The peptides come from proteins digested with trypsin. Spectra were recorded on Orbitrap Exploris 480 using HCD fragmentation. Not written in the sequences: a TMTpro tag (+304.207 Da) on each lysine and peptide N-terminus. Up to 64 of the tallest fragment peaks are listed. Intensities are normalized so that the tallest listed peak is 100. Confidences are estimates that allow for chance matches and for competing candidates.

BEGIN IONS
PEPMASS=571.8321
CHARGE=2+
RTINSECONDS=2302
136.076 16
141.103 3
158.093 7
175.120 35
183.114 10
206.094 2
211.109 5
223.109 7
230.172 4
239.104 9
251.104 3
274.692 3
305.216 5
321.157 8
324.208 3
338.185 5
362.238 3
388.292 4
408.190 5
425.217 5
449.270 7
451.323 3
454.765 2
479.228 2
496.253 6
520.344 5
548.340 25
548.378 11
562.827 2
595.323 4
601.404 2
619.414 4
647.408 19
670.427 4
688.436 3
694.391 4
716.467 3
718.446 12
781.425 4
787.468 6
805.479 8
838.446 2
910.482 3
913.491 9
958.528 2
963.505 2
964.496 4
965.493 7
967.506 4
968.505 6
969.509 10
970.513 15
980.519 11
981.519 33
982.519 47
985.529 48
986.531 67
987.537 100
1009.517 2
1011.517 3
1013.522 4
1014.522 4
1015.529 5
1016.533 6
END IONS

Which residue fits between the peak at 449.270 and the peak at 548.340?
Between the peaks lies a gap of 99.070, matching valine (V), for which the residue mass is 99.068.

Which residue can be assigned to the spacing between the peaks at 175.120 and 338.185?
Difference 163.065, in line with tyrosine (Y) (residue mass 163.063).

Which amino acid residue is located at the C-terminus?
Arginine (R)

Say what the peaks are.
175.120	y1+
338.185	y2+
425.217	y3+
496.253	y4+
595.323	y5+
694.391	y6+
781.425	y7+
362.238	b1+
449.270	b2+
548.340	b3+
647.408	b4+
718.446	b5+
805.479	b6+
158.093	y1-NH3+
321.157	y2-NH3+
408.190	y3-NH3+
479.228	y4-NH3+
787.468	b6-H2O+
520.344	a3+
619.414	a4+
562.827	parent-H2O++
136.076	imm Y
305.216	whole tag

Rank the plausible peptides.
GSVVASYR
P(correct): 0.99

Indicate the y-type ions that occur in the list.
y1, y2, y3, y4, y5, y6 and y7.

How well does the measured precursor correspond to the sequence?
The expected m/z is 571.8281, making the error +7.0 ppm.

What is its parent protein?
Deaminated glutathione amidase (Nit1, Q8VDK1), residues 149 to 156.

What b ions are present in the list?
b1, b2, b3, b4, b5 and b6.